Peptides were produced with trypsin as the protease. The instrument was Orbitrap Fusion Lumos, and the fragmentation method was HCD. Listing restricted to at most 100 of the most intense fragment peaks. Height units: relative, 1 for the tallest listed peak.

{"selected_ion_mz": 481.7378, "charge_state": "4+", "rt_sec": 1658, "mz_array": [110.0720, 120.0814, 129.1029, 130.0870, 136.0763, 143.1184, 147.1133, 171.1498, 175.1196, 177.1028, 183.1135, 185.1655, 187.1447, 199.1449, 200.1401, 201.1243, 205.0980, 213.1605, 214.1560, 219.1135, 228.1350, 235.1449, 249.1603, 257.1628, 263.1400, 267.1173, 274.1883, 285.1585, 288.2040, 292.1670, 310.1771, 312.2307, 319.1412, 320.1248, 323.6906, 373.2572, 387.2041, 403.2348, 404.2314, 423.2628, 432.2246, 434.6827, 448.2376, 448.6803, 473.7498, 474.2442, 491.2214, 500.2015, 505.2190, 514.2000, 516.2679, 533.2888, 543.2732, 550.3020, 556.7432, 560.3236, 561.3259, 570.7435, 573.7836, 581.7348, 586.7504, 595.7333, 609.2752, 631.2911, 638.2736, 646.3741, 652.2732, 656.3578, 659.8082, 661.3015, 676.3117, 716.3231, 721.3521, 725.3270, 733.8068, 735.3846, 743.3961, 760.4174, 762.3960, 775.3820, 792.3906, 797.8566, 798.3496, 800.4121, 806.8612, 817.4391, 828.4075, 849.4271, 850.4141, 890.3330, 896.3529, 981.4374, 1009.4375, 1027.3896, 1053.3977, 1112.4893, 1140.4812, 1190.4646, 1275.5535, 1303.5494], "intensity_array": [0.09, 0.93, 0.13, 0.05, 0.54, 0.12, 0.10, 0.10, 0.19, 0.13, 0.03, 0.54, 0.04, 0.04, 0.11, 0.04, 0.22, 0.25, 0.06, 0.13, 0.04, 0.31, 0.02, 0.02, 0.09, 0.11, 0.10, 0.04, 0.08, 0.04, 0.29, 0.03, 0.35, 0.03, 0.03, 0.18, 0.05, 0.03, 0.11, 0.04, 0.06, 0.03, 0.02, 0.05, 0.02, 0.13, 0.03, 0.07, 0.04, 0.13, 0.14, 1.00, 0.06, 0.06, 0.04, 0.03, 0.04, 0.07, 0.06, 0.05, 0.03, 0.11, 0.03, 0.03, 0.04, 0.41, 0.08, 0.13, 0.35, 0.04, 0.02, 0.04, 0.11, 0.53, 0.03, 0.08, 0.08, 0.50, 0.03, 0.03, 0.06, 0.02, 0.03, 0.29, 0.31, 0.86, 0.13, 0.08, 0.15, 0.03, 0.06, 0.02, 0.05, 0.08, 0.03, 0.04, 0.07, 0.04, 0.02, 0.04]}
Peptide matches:
  LVVYMGDDERGEHIYK (firm, 99%)
Monoisotopic mass: 1922.9196 Da
Precursor mass error: +1.3 ppm
Share of listed intensity explained: 28%
Backbone bonds with an ion: 11 of 15
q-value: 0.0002
Observed mass: 1922.922 Da
Peak identities: imm(H) at 110.07, y1-18 at 129.10, y1-17 at 130.09, imm(Y) at 136.08, y1 at 147.11, a2 at 185.17, b2 at 213.16, y2-18 at 292.17, y2 at 310.18, b3 at 312.23, y3 at 423.26, y8(2+) at 516.27, y4 at 560.32, y9(2+) at 573.78, y10(2+) at 631.29, y11(2+) at 659.81, y12-18(2+) at 716.32, y12(2+) at 725.33, y13-18(2+) at 797.86, y13-17(2+) at 798.35, y13(2+) at 806.86